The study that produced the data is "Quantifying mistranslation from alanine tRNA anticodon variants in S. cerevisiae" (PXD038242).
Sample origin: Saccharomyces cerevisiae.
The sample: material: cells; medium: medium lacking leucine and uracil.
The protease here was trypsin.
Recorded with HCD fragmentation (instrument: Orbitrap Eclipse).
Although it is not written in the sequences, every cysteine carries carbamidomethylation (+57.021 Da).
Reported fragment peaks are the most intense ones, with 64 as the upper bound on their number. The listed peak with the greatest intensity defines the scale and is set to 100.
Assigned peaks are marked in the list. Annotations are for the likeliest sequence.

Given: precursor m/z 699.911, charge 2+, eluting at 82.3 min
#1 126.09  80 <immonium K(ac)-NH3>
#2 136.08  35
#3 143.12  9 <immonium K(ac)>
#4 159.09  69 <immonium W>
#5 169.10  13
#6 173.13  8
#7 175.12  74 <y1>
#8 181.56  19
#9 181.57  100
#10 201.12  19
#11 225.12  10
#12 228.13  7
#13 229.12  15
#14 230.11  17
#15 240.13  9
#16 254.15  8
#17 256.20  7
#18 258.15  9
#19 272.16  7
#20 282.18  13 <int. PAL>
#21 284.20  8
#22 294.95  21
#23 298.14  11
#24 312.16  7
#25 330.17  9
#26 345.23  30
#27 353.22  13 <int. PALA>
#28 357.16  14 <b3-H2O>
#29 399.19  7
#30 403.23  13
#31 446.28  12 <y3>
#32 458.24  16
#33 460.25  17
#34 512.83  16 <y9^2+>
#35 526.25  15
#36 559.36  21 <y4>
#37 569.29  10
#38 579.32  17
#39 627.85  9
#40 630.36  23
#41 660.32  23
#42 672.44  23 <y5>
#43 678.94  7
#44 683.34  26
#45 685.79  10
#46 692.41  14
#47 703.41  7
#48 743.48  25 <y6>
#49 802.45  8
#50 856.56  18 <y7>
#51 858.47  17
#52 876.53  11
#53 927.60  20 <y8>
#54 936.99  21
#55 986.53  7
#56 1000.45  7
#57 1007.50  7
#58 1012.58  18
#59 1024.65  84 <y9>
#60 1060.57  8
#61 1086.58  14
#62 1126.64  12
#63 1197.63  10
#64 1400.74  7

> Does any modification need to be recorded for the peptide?
Yes. On the peptide: acetylation on K10.

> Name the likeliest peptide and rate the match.
STWPALALIK[+42.0106]TR
Certainty: very strong, 98%
Other contenders: none found